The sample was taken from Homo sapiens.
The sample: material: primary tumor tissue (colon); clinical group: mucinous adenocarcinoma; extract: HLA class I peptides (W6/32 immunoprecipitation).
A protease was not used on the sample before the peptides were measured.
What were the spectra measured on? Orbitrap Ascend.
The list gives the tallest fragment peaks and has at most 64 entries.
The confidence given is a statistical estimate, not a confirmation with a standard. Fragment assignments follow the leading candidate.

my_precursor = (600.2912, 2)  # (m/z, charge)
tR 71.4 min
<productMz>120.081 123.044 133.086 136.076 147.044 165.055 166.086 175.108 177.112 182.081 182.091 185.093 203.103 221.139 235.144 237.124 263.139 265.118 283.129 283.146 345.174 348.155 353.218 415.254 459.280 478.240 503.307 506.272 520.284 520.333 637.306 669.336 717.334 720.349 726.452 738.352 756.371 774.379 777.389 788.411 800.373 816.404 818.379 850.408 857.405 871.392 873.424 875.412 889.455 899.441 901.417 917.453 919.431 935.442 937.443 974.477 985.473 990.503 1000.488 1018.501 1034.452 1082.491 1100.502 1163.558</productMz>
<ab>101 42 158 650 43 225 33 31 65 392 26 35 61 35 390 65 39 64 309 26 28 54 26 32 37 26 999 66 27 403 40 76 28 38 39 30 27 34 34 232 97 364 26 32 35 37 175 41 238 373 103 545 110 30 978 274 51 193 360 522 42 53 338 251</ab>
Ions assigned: 182.08: y1+ +Y, 283.13: y2+ +T, 850.41: y6+, 937.44: y7+ +S, 1100.50: y8+ +Y, 263.14: b2+ +VY, 506.27: b4+ +SR, 669.34: b5+ +Y, 816.40: b6+ +F, 917.45: b7+ +T, 1018.50: b8+ +T, 265.12: y2-H2O+, 919.43: y7-H2O+, 1082.49: y8-H2O+, 899.44: b7-H2O+, 1000.49: b8-H2O+, 235.14: a2+, 788.41: a6+, 889.46: a7+, 990.50: a8+, 175.11: int TT-CO, 185.09: int TT-H2O, 203.10: int TT, 120.08: imm. F, 136.08: imm. Y
Putative IDs:
#1 VYSRYFTTY, 0.99
Modifications: none | Calculated mass: 1198.5659 Da | Precursor error: +1.6 ppm | Protein: Calcium-activated chloride channel regulator 1 (CLCA1, A8K7I4) | Taxon: Homo sapiens | Neutral mass: 1198.568 Da | Order not fixed by the main ion series: none